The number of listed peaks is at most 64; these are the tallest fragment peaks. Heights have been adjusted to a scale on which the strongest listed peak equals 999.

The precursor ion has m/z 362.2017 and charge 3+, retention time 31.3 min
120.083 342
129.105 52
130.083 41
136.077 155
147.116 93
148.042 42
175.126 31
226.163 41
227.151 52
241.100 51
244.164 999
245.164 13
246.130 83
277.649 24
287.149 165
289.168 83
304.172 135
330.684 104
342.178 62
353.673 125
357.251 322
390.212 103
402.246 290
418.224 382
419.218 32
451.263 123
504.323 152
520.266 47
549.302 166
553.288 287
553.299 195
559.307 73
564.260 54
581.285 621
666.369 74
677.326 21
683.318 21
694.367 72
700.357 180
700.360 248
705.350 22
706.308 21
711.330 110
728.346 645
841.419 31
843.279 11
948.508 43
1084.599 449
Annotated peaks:
244.164  y2 +PK
357.251  y3 +I
504.323  y4 +F
304.172  b2 +FR
418.224  b3 +N
581.285  b4 +Y
728.346  b5 +F
287.149  b2-NH3
564.260  b4-NH3
711.330  b5-NH3
553.288  a4
700.360  a5
1084.599  parent
120.083  imm(F)
136.077  imm(Y)
Candidates, best first:
* FRNYFIPK - very strong, 99%
Modified residues: none
Precursor error: -3.0 ppm
Explained intensity: 68%
Bond coverage: 5 of 7
Observed mass: 1083.583 Da

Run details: Peptides were produced with trypsin as the protease.